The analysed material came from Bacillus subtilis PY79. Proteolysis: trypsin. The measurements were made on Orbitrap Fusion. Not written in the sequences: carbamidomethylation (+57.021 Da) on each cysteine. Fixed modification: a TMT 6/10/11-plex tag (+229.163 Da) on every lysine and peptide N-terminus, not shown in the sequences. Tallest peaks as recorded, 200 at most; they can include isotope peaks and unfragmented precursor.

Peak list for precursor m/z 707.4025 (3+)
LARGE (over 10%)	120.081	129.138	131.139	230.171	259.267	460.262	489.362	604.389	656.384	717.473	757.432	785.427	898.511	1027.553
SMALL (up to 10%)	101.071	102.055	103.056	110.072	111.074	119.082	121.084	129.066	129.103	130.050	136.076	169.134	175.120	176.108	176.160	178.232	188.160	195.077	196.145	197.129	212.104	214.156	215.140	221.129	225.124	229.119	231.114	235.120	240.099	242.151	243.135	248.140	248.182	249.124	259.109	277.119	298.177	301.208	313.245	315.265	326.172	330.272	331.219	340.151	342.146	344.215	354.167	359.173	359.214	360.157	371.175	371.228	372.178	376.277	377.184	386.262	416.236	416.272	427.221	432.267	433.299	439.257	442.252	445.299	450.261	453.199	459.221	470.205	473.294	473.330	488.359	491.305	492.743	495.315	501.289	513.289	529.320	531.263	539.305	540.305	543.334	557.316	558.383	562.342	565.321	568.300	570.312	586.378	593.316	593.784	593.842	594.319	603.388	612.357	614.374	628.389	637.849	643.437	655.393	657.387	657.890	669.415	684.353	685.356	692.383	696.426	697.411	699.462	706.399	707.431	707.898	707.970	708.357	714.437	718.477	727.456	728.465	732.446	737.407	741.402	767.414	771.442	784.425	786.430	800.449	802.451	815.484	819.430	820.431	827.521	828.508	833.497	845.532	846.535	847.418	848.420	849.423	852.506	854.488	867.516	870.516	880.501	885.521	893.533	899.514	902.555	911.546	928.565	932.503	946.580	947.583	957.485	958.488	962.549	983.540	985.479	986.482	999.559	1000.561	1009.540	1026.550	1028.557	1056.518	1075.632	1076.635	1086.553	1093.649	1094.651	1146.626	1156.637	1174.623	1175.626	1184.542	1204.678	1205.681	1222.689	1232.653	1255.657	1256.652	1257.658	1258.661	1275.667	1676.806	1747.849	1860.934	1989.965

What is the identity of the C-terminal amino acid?
Leucine or isoleucine, i.e. L/I.

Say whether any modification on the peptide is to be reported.
No, nothing to report.

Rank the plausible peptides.
ETPVELEFTQIDKL, 99%

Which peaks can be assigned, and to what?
[(785.427, "b(5)"), (1027.553, "b(7)"), (604.389, "y(3)"), (489.362, "y(2)"), (656.384, "b(4)"), (898.511, "b(6)"), (717.473, "y(4)"), (230.171, "whole tag"), (460.262, "b(2)"), (120.081, "Imm-F"), (129.138, "tag reporter"), (131.139, "tag reporter"), (757.432, "a(5)"), (845.532, "y(5)"), (946.580, "y(6)"), (628.389, "a(4)"), (828.508, "y(5)-NH3"), (529.320, "a(3)"), (557.316, "b(3)"), (359.214, "b(1)"), (102.055, "Imm-E"), (999.559, "a(7)"), (243.135, "int. EL"), (473.294, "int. DK"), (249.124, "int. FT"), (1093.649, "y(7)"), (197.129, "int. PV"), (231.114, "int. FT-H2O"), (1028.557, "b(7) M+1"), (870.516, "a(6)"), (586.378, "y(3)-H2O"), (827.521, "y(5)-H2O"), (1174.623, "b(8)"), (786.430, "b(5) M+1"), (215.140, "int. EL-CO"), (259.109, "int. EF-H2O"), (539.305, "b(3)-H2O"), (432.267, "a(2)"), (221.129, "int. FT-CO"), (326.172, "int. PVE"), (225.124, "int. EL-H2O"), (359.173, "int. FTQ-H2O"), (899.514, "b(6) M+1"), (442.252, "b(2)-H2O"), (101.071, "Imm-Q"), (714.437, "int. QIDK"), (1275.667, "b(9)"), (1009.540, "b(7)-H2O"), (947.583, "y(6) M+1"), (767.414, "b(5)-H2O"), (331.219, "a(1)"), (1222.689, "y(8)"), (169.134, "int. PV-CO"), (1146.626, "a(8)"), (214.156, "int. QI-CO"), (354.167, "int. ELE-H2O"), (445.299, "int. DK-CO"), (1075.632, "y(7)-H2O"), (377.184, "int. FTQ"), (880.501, "b(6)-H2O"), (277.119, "int. EF"), (372.178, "int. ELE"), (1094.651, "y(7) M+1"), (439.257, "int. PVEL"), (427.221, "int. TPVE"), (699.462, "y(4)-H2O"), (846.535, "y(5) M+1"), (718.477, "y(4) M+1"), (242.151, "int. QI"), (121.084, "Imm-F M+1"), (1000.561, "a(7) M+1"), (568.300, "int. PVELE"), (298.177, "int. TPV"), (229.119, "int. VE"), (1175.626, "b(8) M+1"), (1076.635, "y(7)-H2O M+1"), (928.565, "y(6)-H2O"), (1204.678, "y(8)-H2O"), (657.387, "b(4) M+1"), (540.305, "b(3)-H2O M+1"), (1205.681, "y(8)-H2O M+1")]

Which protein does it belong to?
Transcription termination/antitermination protein NusG (nusG, Q06795), residues 164 to 177.

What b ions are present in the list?
b1, b2, b3, b4, b5, b6, b7, b8 and b9.